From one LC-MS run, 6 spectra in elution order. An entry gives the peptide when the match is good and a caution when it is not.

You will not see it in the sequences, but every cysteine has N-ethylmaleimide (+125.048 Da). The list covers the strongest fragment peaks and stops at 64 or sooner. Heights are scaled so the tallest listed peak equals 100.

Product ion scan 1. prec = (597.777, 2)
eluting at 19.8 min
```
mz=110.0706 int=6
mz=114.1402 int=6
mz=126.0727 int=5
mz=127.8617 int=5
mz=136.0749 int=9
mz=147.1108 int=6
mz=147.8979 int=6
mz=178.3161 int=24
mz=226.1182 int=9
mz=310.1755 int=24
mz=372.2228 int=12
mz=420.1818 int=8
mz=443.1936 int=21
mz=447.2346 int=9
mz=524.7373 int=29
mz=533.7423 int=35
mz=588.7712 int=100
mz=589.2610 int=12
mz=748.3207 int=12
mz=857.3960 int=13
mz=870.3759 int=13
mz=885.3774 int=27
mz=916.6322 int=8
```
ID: unknown
Measured neutral mass: 1193.539 Da

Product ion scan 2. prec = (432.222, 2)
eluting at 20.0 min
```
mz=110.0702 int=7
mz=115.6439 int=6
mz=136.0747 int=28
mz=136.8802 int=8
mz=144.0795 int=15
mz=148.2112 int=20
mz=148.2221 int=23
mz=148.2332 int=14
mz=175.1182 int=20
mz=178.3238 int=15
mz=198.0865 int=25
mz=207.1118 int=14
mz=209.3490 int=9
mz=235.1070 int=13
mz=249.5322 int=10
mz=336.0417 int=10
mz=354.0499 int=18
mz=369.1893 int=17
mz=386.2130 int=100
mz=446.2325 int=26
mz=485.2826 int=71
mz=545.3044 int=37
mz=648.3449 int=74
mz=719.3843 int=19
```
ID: GSAYVPNR (confidence 95%)
Mods: none | Protein: Etoposide-induced protein 2.4 (EI24)-domain containing protein (FGENESH: predicted gene_7.241, A0A0K3CHN2) | Position in protein: 303-310 | Measured neutral mass: 862.429 Da
Peak labels: 175.1182 y1, 386.2130 y3, 485.2826 y4, 648.3449 y5, 719.3843 y6, 369.1893 y3-NH3, 198.0865 b3-H2O, 207.1118 AY-CO internal, 235.1070 AY internal, 136.0747 imm(Y)

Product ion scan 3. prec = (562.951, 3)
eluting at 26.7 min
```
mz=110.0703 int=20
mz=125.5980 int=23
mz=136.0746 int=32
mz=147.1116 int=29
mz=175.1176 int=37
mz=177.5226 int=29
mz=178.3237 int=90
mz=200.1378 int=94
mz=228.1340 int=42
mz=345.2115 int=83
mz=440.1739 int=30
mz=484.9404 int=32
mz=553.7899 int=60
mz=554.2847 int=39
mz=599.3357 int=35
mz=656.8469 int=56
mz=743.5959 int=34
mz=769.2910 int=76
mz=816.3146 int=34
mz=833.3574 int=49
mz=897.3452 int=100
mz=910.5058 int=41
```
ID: none found
Measured neutral mass: 1685.831 Da

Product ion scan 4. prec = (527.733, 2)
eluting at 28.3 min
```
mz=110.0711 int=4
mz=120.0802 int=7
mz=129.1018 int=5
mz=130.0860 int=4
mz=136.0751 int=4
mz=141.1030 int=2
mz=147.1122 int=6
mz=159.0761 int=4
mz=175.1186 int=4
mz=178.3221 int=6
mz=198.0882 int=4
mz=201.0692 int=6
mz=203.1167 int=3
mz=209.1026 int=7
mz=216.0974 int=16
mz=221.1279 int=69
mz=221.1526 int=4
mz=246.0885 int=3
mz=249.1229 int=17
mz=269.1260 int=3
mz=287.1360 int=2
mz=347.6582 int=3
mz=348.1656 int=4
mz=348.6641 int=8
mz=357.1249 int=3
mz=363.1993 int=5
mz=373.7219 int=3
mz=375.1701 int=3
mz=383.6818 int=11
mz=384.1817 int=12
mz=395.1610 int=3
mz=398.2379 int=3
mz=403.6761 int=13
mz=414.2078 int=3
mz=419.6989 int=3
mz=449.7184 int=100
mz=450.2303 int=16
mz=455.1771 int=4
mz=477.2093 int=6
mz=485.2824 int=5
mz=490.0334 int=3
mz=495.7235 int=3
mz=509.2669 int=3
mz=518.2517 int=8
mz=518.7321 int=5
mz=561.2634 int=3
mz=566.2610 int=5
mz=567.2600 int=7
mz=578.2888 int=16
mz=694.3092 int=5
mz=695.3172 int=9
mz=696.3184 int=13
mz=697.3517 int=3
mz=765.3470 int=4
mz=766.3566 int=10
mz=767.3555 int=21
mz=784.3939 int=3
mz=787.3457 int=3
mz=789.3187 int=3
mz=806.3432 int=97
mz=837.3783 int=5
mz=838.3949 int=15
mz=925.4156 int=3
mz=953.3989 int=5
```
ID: TFCQSSTR (confidence 98%)
Mods: only the fixed ones | Measured neutral mass: 1053.451 Da
Peak labels: 175.1186 y1, 363.1993 y3, 450.2303 y4, 578.2888 y5, 806.3432 y6, 403.6761 y6++, 477.2093 y7++, 249.1229 b2, 561.2634 y5-NH3, 789.3187 y6-NH3, 395.1610 y6-NH3++, 221.1279 a2, 518.7321 parent-H2O++, 198.0882 QS-H2O internal, 216.0974 QS internal, 357.1249 CQ internal, 120.0802 imm(F)

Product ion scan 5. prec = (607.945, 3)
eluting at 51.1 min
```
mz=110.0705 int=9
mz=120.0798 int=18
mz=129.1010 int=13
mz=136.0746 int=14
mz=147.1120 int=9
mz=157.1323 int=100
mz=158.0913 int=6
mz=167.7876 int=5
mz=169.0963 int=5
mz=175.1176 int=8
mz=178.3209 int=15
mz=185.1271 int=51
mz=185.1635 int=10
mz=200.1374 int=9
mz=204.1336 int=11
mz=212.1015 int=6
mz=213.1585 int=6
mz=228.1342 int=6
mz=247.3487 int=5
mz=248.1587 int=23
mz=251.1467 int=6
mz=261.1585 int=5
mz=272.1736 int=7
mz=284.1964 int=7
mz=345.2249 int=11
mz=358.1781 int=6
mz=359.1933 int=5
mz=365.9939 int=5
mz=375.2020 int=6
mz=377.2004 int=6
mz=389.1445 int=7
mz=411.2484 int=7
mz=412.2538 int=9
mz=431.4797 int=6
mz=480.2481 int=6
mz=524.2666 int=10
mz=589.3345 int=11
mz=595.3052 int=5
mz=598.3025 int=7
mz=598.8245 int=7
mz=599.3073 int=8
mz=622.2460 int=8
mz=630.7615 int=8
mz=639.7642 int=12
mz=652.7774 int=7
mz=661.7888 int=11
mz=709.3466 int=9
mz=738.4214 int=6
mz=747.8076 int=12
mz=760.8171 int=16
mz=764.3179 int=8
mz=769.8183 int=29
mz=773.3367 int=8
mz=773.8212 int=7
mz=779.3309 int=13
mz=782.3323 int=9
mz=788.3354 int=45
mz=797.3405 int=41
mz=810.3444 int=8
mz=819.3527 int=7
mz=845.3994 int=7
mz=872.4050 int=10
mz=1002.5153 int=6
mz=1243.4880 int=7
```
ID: unknown
Measured neutral mass: 1820.813 Da

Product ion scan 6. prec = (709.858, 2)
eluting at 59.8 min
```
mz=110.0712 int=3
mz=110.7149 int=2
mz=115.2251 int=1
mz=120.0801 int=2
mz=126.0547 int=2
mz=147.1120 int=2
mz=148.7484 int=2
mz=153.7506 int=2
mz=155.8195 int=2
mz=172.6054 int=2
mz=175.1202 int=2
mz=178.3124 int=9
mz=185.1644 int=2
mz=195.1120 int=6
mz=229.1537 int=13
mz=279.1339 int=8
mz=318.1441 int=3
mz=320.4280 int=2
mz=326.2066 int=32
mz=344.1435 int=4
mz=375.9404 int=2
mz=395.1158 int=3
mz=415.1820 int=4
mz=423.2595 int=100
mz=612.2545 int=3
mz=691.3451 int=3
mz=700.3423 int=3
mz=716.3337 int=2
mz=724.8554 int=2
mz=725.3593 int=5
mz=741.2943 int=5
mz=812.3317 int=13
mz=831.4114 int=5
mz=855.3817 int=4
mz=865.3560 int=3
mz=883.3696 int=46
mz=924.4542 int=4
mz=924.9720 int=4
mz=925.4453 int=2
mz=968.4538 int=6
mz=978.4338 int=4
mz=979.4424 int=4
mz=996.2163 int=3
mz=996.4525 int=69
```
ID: unknown
Measured neutral mass: 1417.701 Da

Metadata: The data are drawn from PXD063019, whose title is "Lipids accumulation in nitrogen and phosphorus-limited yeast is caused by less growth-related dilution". The study's record names Yarrowia lipolytica and Rhodotorula toruloides. Sample details: strain: IFO0880; material: cells; method: label-free data-dependent acquisition, Orbitrap Fusion Lumos. The proteins had been digested by trypsin. Tandem mass spectra were obtained by HCD.